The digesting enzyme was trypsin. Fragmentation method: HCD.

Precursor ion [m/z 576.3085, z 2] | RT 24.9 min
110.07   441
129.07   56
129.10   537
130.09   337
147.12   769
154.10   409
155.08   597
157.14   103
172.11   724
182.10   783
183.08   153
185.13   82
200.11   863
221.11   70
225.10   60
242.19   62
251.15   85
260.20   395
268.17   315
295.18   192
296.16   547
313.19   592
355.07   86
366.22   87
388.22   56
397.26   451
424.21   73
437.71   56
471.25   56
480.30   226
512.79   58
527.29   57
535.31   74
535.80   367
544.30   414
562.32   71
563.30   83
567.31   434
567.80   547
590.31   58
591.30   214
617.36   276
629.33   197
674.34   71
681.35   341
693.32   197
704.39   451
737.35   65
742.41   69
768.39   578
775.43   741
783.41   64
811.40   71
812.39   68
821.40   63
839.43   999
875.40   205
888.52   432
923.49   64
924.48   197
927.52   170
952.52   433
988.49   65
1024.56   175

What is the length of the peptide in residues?
Residue count: 10.

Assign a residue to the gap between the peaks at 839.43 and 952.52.
They sit 113.09 apart, and that matches leucine or isoleucine (L/I) (residue mass 113.08).

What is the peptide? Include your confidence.
QAIASHM[Oxidation]HLK [0.99]

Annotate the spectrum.
imm H (110.07), y1-18 (129.10), y1-17 (130.09), y1 (147.12), int AI-28 (157.14), a2 (172.11), b2-18 (182.10), b2-17 (183.08), int AI (185.13), b2 (200.11), int SH (225.10), y2-18 (242.19), int HL (251.15), y2 (260.20), b3-18 (295.18), b3-17 (296.16), b3 (313.19), b4-18 (366.22), y3 (397.26), b8-18^2 (437.71), y4-64 (480.30), y4 (544.30), prec-18^2 (567.31), prec-17^2 (567.80), b6-18 (590.31), b6-17 (591.30), y5-64 (617.36), y6-64 (704.39), b7-18 (737.35), y6 (768.39), y7-64 (775.43), y7 (839.43), b8-17 (875.40), y8-64 (888.52), y8 (952.52), b9-17 (988.49)